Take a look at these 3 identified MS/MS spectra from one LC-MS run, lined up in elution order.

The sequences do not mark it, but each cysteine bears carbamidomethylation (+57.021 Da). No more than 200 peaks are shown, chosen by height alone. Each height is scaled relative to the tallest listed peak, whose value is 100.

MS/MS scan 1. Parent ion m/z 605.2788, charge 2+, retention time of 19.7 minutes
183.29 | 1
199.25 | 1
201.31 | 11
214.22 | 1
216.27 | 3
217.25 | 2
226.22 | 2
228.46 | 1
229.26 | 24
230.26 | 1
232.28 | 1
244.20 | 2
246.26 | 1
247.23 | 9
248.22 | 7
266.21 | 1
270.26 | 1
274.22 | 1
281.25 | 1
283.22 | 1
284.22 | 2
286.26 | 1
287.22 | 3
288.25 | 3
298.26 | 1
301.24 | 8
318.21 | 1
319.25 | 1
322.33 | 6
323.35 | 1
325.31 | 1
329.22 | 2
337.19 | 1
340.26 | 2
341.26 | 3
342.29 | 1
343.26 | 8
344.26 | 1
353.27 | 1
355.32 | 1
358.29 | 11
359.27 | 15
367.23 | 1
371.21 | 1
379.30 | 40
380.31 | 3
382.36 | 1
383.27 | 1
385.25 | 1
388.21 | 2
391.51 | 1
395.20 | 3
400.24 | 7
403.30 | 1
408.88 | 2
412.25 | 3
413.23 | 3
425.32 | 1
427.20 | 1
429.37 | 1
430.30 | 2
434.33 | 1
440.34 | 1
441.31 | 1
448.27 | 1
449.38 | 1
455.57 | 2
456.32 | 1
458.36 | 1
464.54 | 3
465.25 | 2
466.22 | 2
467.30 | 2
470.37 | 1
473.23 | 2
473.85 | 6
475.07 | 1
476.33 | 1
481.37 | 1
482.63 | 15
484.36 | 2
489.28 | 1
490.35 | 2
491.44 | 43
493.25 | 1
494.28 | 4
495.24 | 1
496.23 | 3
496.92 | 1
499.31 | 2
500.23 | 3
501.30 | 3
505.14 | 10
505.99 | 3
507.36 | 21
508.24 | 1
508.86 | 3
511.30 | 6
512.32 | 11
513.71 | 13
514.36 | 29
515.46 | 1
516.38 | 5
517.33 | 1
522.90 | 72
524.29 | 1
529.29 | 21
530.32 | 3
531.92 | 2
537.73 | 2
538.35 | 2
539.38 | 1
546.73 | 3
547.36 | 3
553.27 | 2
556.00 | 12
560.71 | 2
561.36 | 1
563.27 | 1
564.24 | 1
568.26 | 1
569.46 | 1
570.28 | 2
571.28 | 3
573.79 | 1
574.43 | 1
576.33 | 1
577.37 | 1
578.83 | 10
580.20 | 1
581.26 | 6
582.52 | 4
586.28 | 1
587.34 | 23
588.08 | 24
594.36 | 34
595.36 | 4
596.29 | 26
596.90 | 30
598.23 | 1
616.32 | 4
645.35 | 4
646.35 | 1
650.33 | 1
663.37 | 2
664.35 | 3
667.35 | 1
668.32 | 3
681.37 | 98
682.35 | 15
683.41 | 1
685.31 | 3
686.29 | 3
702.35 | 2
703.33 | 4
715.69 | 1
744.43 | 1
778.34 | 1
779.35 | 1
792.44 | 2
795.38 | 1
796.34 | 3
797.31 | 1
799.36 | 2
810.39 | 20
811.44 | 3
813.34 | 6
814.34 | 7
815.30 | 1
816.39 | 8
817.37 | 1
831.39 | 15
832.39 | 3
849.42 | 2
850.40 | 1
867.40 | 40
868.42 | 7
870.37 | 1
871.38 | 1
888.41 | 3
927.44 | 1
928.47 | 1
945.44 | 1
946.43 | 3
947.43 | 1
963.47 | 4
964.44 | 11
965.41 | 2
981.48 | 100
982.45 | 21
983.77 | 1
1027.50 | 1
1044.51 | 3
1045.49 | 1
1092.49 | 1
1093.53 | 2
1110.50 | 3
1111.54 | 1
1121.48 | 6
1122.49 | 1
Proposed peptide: VENGESSQGRF [secure]
PTMs: none
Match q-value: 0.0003
Measured neutral mass: 1208.543 Da
Fragment ions: a2 at 201.31, b2 at 229.26, y2 at 322.33, y6²⁺ at 341.26, b3 at 343.26, y3 at 379.30, y3 13C at 380.31, b4 at 400.24, y9²⁺ at 491.44, a5 at 501.30, y4 at 507.36, y4 13C at 508.24, b5-H2O at 511.30, b5-NH3 at 512.32, b10²⁺ at 522.90, b5 at 529.29, b5 13C at 530.32, y10²⁺ at 556.00, y5 at 594.36, y5 13C at 595.36, prec-H2O²⁺ at 596.29, b6 at 616.32, y6-NH3 at 664.35, y6 at 681.37, y6 13C at 682.35, b7-H2O at 685.31, b7 at 703.33, y7 at 810.39, y7 13C at 811.44, b8-H2O at 813.34, b8-NH3 at 814.34, b8-NH3 13C at 815.30, b8 at 831.39, b8 13C at 832.39, y8 at 867.40, y8 13C at 868.42, b9 at 888.41, y9-H2O at 963.47, y9-NH3 at 964.44, y9-NH3 13C at 965.41, y9 at 981.48, y9 13C at 982.45, b10 at 1044.51, b10 13C at 1045.49, y10-NH3 at 1093.53, y10 at 1110.50, y10 13C at 1111.54

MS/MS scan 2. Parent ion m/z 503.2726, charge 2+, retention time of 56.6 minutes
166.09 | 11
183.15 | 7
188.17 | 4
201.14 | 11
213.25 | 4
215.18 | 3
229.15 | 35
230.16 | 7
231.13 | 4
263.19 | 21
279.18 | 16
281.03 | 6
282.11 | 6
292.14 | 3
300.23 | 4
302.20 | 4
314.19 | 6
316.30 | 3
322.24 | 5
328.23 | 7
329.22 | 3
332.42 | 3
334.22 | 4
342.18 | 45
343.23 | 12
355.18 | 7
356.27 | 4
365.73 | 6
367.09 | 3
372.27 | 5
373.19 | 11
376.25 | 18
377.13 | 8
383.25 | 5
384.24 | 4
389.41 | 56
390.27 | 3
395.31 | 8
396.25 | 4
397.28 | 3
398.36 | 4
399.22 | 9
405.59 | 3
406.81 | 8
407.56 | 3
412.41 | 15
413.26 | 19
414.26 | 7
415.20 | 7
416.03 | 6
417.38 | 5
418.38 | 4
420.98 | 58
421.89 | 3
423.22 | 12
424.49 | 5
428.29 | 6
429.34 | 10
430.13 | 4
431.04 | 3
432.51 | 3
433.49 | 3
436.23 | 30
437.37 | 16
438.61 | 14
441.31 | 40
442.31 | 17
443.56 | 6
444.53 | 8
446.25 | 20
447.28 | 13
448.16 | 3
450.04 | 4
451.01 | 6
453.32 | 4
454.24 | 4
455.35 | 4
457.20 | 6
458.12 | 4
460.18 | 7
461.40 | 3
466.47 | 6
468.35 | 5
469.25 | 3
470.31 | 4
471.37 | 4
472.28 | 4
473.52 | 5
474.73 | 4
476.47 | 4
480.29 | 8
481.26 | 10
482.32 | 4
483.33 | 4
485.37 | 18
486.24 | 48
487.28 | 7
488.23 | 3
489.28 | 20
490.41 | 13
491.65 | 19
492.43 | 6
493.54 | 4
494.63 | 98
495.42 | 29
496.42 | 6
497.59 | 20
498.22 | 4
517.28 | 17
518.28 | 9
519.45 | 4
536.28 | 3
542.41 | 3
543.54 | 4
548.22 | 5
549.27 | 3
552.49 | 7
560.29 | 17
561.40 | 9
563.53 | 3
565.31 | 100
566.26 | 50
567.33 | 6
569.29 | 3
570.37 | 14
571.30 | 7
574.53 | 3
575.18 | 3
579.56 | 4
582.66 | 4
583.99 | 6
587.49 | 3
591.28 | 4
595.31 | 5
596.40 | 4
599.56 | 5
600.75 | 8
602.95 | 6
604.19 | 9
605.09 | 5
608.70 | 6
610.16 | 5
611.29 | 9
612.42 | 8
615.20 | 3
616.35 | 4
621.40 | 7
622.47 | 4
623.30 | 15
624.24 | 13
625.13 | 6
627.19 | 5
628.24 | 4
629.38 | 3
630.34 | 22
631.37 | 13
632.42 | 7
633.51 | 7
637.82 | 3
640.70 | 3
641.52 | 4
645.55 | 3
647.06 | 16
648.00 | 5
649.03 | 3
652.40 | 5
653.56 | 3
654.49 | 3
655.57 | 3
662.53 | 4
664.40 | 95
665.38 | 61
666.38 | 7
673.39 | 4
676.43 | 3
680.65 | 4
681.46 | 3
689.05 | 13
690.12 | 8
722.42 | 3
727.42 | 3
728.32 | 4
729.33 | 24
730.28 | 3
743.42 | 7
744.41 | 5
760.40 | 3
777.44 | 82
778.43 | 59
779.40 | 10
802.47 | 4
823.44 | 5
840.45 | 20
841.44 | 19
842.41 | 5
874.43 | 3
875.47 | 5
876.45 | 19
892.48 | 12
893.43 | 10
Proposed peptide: IDIVENRF [secure]
PTMs: none
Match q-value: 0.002
Measured neutral mass: 1004.531 Da
Fragment ions: y1 at 166.09, a2 at 201.14, b2 at 229.15, a3 at 314.19, y2 at 322.24, b3 at 342.18, y6²⁺ at 389.41, b7²⁺ at 420.98, b4-H2O at 423.22, y3 at 436.23, b4 at 441.31, prec-H2O²⁺ at 494.63, y4 at 565.31, y4 13C at 566.26, b5 at 570.37, b5 13C at 571.30, y5 at 664.40, y6 at 777.44, b7 at 840.45, y7 at 892.48

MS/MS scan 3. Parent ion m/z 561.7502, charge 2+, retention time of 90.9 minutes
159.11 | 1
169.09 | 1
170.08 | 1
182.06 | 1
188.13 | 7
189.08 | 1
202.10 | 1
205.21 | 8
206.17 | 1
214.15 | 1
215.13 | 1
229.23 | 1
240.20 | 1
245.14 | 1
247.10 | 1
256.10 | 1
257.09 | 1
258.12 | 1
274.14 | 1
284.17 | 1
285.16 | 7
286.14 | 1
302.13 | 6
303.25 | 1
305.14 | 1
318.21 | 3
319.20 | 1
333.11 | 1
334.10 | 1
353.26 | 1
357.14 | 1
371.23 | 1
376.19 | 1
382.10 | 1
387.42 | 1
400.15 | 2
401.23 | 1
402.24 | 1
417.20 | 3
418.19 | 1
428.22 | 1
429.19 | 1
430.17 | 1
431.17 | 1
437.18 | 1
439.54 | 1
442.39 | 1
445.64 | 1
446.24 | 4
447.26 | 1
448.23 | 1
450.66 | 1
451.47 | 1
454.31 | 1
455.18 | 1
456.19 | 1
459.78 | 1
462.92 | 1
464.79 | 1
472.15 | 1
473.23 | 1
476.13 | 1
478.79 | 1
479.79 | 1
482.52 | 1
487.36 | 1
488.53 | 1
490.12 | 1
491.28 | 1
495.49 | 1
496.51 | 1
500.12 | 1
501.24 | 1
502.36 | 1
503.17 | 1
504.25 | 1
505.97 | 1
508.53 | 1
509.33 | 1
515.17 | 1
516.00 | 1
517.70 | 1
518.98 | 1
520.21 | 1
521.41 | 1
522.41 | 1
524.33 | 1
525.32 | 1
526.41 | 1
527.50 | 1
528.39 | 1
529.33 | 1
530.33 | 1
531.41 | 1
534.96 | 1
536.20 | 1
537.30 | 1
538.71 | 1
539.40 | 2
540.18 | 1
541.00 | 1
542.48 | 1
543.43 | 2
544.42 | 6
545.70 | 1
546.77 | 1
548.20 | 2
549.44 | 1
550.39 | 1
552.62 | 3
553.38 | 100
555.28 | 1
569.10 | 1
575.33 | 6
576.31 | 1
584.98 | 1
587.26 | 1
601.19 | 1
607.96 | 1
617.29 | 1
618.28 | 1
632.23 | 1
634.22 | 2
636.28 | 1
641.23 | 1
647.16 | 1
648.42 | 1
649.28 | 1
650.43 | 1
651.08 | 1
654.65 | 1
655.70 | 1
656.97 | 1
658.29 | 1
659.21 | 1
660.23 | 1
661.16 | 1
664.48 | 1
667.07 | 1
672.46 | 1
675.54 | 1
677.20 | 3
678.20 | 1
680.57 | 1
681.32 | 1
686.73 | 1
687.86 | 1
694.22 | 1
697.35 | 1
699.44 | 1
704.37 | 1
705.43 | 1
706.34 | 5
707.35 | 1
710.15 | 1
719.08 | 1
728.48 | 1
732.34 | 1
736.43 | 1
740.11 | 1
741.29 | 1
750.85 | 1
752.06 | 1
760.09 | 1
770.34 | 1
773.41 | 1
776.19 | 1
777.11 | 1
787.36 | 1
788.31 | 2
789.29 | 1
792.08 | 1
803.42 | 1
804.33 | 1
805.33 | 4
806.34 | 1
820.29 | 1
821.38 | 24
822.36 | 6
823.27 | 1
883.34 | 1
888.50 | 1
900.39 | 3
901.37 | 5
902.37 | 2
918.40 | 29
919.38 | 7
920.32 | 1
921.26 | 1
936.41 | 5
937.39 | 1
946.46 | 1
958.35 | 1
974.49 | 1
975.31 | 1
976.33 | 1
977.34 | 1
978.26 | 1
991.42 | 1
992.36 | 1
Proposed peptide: WDDMEKIW [secure]
PTMs: none
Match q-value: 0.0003
Measured neutral mass: 1121.486 Da
Fragment ions: y1-NH3 at 188.13, y1 at 205.21, b2-NH3 at 285.16, b2 at 302.13, y2 at 318.21, b3 at 417.20, b3 13C at 418.19, y3 at 446.24, y3 13C at 447.26, y4 at 575.33, y4 13C at 576.31, b5 at 677.20, b5 13C at 678.20, y5 at 706.34, y5 13C at 707.35, b6 at 805.33, b6 13C at 806.34, y6 at 821.38, y6 13C at 822.36, b7-H2O at 900.39, b7-NH3 at 901.37, b7-NH3 13C at 902.37, b7 at 918.40, y7 at 936.41, y7 13C at 937.39

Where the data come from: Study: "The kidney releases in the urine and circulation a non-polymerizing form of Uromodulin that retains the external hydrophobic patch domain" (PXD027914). Species sampled: Homo sapiens. Conditions of this sample: method: Orbitrap Fusion Lumos, chymotrypsin digest, CID. Proteolysis: chymotrypsin. Fragmented using CID. Fragments were measured at unit resolution, so match them within 0.5 m/z.